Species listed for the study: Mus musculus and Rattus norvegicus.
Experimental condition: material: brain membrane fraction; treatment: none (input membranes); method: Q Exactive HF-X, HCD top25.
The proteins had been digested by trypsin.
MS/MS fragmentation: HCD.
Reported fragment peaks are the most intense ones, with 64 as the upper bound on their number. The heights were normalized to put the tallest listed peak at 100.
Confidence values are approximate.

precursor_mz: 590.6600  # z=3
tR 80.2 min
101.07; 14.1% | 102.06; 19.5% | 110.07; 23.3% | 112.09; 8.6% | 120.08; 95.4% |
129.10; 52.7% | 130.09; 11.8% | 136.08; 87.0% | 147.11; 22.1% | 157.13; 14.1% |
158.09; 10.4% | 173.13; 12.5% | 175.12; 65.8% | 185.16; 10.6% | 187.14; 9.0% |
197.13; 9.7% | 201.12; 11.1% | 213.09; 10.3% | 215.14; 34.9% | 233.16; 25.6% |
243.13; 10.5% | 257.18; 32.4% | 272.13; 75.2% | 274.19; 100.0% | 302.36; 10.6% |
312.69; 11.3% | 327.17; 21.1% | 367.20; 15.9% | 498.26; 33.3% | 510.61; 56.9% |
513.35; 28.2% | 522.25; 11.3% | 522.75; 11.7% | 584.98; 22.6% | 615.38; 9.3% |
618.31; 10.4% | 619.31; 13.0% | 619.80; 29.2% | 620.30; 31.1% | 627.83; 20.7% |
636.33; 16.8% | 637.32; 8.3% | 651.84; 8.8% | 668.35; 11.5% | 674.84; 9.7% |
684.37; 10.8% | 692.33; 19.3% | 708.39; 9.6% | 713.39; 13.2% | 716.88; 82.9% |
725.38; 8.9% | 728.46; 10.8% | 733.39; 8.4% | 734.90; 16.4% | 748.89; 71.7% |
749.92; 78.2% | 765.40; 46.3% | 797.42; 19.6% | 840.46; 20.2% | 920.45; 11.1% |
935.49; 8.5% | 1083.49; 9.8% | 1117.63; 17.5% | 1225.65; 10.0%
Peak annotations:
Q immonium	101.07
E immonium	102.06
R-NH3 immonium	112.09
Y immonium	136.08
y(1)-NH3+	158.09
y(1)+	175.12
internal-DP	213.09
internal-EL-CO	215.14
internal-EL	243.13
b(2)+	272.13
y(2)+	274.19
b(5)++	327.17
b(6)-NH3++	367.20
precursor-NH3+++	584.98
y(5)+	615.38
b(10)-NH3++	619.31
b(10)++	627.83
b(5)-NH3+	636.33
b(5)-NH3+ isotope	637.32
b(11)++	684.37
y(6)+	728.46
b(6)-NH3+	733.39
b(12)++	748.89
y(12)++	749.92
y(7)-NH3+	840.46
y(9)+	1117.63
Candidate: RDPQRPYELVIEVR (high, 99%)
Modifications: none
Elemental formula: C78H128N24O23
Theoretical neutral mass: 1768.9584 Da
Explained intensity: 48%
Cleavages seen: 8 of 13
Precursor neutral mass: 1768.958 Da